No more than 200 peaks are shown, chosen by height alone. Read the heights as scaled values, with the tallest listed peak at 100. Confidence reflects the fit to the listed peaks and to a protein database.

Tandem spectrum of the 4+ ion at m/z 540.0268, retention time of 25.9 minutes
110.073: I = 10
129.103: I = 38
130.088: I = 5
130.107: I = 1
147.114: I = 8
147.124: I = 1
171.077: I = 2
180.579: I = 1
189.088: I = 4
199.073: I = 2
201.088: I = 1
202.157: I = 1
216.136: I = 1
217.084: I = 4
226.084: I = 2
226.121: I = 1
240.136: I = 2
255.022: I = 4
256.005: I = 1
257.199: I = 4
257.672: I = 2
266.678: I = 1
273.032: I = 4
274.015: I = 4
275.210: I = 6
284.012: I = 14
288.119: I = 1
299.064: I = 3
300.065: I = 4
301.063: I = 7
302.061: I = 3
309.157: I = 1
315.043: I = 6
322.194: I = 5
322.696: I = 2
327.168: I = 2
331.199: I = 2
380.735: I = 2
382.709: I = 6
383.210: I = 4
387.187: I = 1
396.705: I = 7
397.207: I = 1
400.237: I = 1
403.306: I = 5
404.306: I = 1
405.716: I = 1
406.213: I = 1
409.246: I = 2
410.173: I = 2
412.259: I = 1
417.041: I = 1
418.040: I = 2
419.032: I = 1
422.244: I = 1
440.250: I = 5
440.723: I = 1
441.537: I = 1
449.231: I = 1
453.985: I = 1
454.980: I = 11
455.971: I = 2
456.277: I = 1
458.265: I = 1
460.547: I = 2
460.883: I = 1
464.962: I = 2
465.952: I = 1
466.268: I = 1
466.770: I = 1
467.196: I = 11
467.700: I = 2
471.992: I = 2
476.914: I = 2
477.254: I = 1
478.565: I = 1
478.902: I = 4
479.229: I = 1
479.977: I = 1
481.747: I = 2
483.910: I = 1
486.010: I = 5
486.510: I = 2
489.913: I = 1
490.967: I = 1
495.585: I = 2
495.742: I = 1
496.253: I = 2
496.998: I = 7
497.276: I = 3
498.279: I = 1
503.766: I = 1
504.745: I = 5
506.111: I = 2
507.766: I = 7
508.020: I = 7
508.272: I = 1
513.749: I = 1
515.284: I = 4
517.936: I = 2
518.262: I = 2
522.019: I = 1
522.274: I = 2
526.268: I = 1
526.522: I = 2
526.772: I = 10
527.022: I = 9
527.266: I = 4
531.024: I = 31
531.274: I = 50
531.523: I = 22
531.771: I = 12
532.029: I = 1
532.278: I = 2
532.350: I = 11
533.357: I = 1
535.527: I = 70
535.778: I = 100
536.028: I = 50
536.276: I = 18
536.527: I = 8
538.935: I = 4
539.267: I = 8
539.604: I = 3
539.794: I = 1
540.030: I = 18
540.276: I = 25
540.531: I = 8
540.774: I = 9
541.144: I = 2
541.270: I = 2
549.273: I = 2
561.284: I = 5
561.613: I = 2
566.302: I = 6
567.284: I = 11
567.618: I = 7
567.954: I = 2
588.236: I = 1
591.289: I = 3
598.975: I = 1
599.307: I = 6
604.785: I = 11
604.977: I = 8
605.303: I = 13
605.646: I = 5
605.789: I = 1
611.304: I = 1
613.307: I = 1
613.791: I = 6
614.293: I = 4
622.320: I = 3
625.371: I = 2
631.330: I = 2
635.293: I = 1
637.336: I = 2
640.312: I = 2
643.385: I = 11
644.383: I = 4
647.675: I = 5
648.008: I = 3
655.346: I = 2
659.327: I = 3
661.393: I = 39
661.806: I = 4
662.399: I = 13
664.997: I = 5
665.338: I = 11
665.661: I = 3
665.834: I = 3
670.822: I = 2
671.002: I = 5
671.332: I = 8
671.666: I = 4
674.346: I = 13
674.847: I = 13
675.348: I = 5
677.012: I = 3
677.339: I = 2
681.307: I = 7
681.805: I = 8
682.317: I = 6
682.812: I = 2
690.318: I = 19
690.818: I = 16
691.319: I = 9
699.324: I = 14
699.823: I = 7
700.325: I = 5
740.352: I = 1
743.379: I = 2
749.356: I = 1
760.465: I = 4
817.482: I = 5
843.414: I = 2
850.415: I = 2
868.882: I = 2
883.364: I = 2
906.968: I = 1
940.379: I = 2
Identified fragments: y1 = 147.114, y2 = 275.210, y3 = 403.306, y3^2 = 202.157, y4 = 532.350, y4^2 = 266.678, y5 = 661.393, y5^2 = 331.199, y6 = 760.465, y6^2 = 380.735, y7 = 817.482, y7^2 = 409.246, y8^2 = 466.268, y12^2 = 674.346, y13^3 = 495.585, y16^2 = 850.415, y16^3 = 567.284, y17^2 = 906.968, y17^3 = 604.977, y17^4 = 453.985, y18^3 = 647.675, y18^4 = 486.010, y19^4 = 507.766, b2 = 217.084, b4 = 458.265, b5 = 515.284, b8^2 = 405.716, b9^2 = 449.231, b10^2 = 513.749, b11^2 = 549.273, b12^2 = 613.791, b14^2 = 699.324, b19^3 = 671.002, y1-18 = 129.103, y1-17 = 130.088, y2-18 = 257.199, y4-18^2 = 257.672, y5-18 = 643.385, y5-18^2 = 322.194, y7-18^2 = 400.237, y9-17^2 = 522.274, y11-17^2 = 622.320, y12-18^2 = 665.338, b2-18 = 199.073, b3-18 = 327.168, b4-18 = 440.250, b5-18 = 497.276, b7-18 = 655.346, b8-18^2 = 396.705, b10-18^2 = 504.745, b12-18^2 = 604.785, b13-18^2 = 661.806, b14-18^2 = 690.318, b15-17^2 = 740.352, a2 = 189.088, prec-18^4 = 535.527, prec-17^4 = 535.778, prec^4 = 540.030, internal EA = 201.088, internal SK = 216.136, internal SEA = 288.119, internal EEK = 387.187, imm H = 110.073, y1-18+i = 130.107, y5-18^2+i = 322.696, b8-18^2+i = 397.207, y3+i = 404.306, y8^2+i = 466.770, b5-18+i = 498.279, y19^4+i = 508.020, y19^4+2i = 508.272, y4+i = 533.357, prec-17^4+i = 536.028, prec-17^4+2i = 536.276, prec-17^4+3i = 536.527, prec^4+i = 540.276, prec^4+2i = 540.531, y16^3+i = 567.618, y16^3+2i = 567.954, b12^2+i = 614.293, y5-18+i = 644.383, y18^3+i = 648.008, y5+i = 662.399, y12-18^2+i = 665.834, b19^3+i = 671.332, b19^3+2i = 671.666, y12^2+i = 674.847, y12^2+2i = 675.348, b14-18^2+i = 690.818, b14-18^2+2i = 691.319, b14^2+i = 699.823, b14^2+2i = 700.325
ID: ESKLGSAHSEAENGVEEKKK (0.99)
Modifications: none
Theoretical neutral mass: 2156.0709 Da
Error: +3.3 ppm
Intensity explained: 64%
Bond coverage: 18 of 19
Source protein: GRAM domain-containing protein 2B (GRAMD2B, Q96HH9)
Neutral mass: 2156.078 Da
Order taken from the database: S6-A7

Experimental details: The sample was taken from Homo sapiens. Digestion enzyme: trypsin. The data were collected using HCD fragmentation.